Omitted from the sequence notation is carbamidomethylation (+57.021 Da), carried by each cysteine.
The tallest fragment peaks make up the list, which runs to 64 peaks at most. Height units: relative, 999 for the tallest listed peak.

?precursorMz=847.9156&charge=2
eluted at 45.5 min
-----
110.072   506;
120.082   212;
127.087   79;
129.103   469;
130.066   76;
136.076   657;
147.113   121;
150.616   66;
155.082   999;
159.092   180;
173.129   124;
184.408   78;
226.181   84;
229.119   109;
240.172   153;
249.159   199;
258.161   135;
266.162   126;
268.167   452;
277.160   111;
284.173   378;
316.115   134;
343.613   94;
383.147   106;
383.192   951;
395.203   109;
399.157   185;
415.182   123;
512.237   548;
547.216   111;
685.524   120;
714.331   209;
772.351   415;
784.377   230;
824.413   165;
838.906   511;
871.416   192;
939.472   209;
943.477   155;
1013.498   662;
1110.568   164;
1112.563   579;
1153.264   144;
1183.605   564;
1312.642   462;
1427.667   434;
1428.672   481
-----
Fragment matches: 110.072 Imm-H | 127.087 a2 | 129.103 y1-18 | 147.113 y1 | 155.082 b2 | 229.119 internal IN(+0.98) | 240.172 a3 | 266.162 y2-18 | 268.167 b3 | 284.173 y2 | 316.115 internal N(+0.98)EA | 383.192 b4 | 395.203 y3-18 | 415.182 internal GIN(+0.98)E | 512.237 b5 | 714.331 y13^2+ | 772.351 y6 | 824.413 b9 | 838.906 precursor-18^2+ | 871.416 y7 | 1013.498 y9 | 1112.563 y10 | 1183.605 y11 | 1312.642 y12 | 1427.667 y13 | 1428.672 y13 13C
Top hit: PGIN(+0.98)EAVAAVTEEEHK 0.99
Mods: deamidation on N4 | Calculated mass: 1693.8159 Da | Intensity explained: 74% | Protein's organism: Homo sapiens | Observed mass: 1693.817 Da | Order not shown by the fragments: P1-G2, T11-E14

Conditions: Material from Homo sapiens was analysed. Fragmented by HCD.